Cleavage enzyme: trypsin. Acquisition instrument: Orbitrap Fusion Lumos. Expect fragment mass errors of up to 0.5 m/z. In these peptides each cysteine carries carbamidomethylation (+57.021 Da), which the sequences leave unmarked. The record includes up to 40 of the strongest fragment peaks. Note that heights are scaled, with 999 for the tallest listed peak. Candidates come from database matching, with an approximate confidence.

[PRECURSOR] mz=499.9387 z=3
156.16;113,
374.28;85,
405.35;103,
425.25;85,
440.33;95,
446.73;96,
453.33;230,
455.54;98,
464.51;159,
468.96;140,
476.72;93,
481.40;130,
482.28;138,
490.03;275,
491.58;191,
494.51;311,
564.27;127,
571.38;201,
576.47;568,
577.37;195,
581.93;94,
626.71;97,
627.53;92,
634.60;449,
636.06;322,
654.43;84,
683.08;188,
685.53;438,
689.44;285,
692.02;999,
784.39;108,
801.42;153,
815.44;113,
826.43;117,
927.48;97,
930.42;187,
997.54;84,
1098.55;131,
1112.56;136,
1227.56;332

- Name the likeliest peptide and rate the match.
    KVETLTHLSDQAR	99%

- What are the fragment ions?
  y3	374.28
b4-H2O	440.33
y8^2	464.51
b5 or y10^2	571.38
y5	576.47
y5 isotope	577.37
b11^2 or y11-H2O^2	626.71
y11^2	636.06
y12^2	685.53
y6	689.44
y7	826.43
y8	927.48

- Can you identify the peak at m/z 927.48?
  m/z 927.48 is labelled y8, which refers to the last 8 residues (THLSDQAR), charge 1+.

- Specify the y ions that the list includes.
  y3, y5, y6, y7, y8, y11 and y12.